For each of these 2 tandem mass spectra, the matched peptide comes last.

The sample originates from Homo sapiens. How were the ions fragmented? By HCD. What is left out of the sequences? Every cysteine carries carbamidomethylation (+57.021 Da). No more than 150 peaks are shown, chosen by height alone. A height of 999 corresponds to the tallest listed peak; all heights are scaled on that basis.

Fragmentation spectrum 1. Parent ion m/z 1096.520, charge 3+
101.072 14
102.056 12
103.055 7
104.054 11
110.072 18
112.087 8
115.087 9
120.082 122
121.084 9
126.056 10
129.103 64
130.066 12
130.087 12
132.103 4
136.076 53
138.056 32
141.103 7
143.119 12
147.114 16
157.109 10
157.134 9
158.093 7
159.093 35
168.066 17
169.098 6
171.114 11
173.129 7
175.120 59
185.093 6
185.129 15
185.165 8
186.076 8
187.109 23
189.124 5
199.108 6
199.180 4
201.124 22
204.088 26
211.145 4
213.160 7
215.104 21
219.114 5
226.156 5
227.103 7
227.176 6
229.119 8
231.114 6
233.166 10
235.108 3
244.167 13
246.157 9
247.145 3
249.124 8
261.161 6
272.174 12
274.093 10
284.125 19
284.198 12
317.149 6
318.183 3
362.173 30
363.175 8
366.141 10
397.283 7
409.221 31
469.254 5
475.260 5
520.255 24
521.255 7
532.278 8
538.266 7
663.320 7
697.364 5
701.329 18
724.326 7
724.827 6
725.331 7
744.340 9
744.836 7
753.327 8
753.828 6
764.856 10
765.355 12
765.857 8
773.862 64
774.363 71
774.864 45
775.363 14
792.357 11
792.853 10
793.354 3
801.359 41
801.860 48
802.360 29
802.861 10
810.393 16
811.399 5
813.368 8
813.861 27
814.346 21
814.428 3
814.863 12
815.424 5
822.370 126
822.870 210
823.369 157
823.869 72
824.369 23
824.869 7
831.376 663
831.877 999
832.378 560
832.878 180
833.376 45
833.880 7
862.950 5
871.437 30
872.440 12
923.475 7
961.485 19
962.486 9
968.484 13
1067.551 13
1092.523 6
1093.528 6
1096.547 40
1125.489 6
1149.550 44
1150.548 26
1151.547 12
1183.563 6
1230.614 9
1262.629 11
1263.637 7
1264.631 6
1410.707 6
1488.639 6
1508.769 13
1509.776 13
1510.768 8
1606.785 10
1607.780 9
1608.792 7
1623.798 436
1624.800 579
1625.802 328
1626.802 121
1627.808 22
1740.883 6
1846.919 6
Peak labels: 175.12 y1, 246.16 y2, 409.22 y3, 538.27 y4, 701.33 y5, 961.49 y7, 1092.52 y8, 1149.55 y9, 1262.63 y10, 1508.77 y12, 1623.80 y13, 157.11 y1-18, 158.09 y1-17, 520.26 y4-18, 102.06 imm E, 104.05 imm M, 112.09 imm R-17, 120.08 imm F, 136.08 imm Y, 121.08 imm F isotope, 521.26 y4-18 isotope, 962.49 y7 isotope, 1093.53 y8 isotope, 1150.55 y9 isotope, 1151.55 y9 2nd isotope, 1263.64 y10 isotope, 1264.63 y10 2nd isotope, 1509.78 y12 isotope, 1510.77 y12 2nd isotope, 1624.80 y13 isotope, 1625.80 y13 2nd isotope, 1626.80 y13 3rd isotope
Top hit: (+42.01)-VESKDVCKNYAEAKDVFLGMFLYEYAR (very likely)
Chemical formula: C149H223N35O45S2; Backbone bonds with an ion: 11 of 26; Species: Homo sapiens

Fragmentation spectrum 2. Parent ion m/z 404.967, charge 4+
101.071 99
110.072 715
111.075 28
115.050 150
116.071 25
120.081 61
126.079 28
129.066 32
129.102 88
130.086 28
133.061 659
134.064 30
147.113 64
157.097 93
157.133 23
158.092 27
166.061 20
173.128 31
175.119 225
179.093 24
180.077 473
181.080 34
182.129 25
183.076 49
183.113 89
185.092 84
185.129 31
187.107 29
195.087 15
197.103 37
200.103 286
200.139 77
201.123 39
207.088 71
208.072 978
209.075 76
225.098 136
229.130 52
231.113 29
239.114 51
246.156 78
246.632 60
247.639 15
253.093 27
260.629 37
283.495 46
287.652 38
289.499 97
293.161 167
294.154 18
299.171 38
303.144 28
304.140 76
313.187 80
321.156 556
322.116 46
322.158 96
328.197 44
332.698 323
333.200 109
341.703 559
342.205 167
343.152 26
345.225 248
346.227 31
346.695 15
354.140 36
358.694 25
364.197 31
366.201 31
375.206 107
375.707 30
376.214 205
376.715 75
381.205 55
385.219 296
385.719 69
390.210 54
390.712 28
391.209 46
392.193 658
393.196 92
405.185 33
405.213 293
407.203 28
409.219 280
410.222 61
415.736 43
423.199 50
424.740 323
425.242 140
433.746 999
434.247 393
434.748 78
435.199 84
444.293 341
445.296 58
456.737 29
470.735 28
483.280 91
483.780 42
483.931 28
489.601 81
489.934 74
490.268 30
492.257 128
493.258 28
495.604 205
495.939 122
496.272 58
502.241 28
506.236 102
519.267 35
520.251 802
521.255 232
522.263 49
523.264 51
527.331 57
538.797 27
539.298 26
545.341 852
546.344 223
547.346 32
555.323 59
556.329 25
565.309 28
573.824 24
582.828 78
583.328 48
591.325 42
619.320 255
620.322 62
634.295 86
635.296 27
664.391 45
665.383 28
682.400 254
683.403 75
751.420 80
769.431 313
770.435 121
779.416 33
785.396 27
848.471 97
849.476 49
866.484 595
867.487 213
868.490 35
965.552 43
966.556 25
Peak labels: 175.12 y1, 246.16 y2, 345.23 y3, 444.29 y4, 545.34 y5, 682.40 y6, 341.70 y6(2+), 769.43 y7, 385.22 y7(2+), 866.48 y8, 433.75 y8(2+), 289.50 y8(3+), 965.55 y9, 483.28 y9(2+), 582.83 y11(2+), 158.09 y1-17, 229.13 y2-17, 328.20 y3-17, 527.33 y5-18, 664.39 y6-18, 332.70 y6-18(2+), 751.42 y7-18, 376.21 y7-18(2+), 848.47 y8-18, 424.74 y8-18(2+), 538.80 y10-17(2+), 573.82 y11-18(2+), 157.10 internal PS-28, 157.13 internal LA-28, 173.13 internal TV-28, 183.11 internal TV-18, 185.09 internal PS, 185.13 internal LA, 197.10 internal SH-28, 200.10 internal AQ, 201.12 internal TV, 207.09 internal SH-18, 225.10 internal SH, 239.11 internal HT, 299.17 internal AQV, 313.19 internal LAQ, 423.20 internal PSHT, 101.07 imm Q, 110.07 imm H, 111.08 imm H isotope, 333.20 y6-18(2+) isotope, 342.21 y6(2+) isotope, 346.23 y3 isotope, 376.72 y7-18(2+) isotope, 385.72 y7(2+) isotope, 425.24 y8-18(2+) isotope, 434.25 y8(2+) isotope, 434.75 y8(2+) 2nd isotope, 445.30 y4 isotope, 483.78 y9(2+) isotope, 539.30 y10-17(2+) isotope, 546.34 y5 isotope, 547.35 y5 2nd isotope, 583.33 y11(2+) isotope, 683.40 y6 isotope, 770.44 y7 isotope, 849.48 y8-18 isotope, 867.49 y8 isotope, 868.49 y8 2nd isotope, 966.56 y9 isotope
Top hit: (+42.01)-CHLAQVPSHTVVAR (very likely)
Chemical formula: C69H113N23O20S; Backbone bonds with an ion: 10 of 13; Species: Homo sapiens